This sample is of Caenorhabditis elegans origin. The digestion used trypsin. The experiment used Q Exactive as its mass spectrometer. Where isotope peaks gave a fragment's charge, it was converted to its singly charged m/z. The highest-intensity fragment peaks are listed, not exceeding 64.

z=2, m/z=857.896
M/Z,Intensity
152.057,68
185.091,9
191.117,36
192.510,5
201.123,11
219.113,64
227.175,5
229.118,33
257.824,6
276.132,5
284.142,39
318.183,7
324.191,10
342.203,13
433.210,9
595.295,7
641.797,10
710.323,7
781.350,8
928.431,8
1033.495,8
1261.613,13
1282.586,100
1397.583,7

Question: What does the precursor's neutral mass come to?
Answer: From (m/z − 1.00728) × 2 we get 1713.777 Da.

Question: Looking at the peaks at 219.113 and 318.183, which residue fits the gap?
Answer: The gap equals 99.070 and corresponds to valine (V), which has a residue mass of 99.068.

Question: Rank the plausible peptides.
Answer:
1. FAVDPEQFADFSWR - 99%

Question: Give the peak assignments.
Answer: y10 1282.59, b2 219.11, a2 191.12, y10²⁺ 641.80, b4 433.21, y6 781.35, y7 928.43, b3 318.18, y5 710.32, y4 595.30

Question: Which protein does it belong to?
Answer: Laminin-like protein epi-1 (epi-1, Q21313), residues 871 to 884.

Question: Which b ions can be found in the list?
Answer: b2, b3 and b4.

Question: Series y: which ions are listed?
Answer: y4, y5, y6, y7 and y10.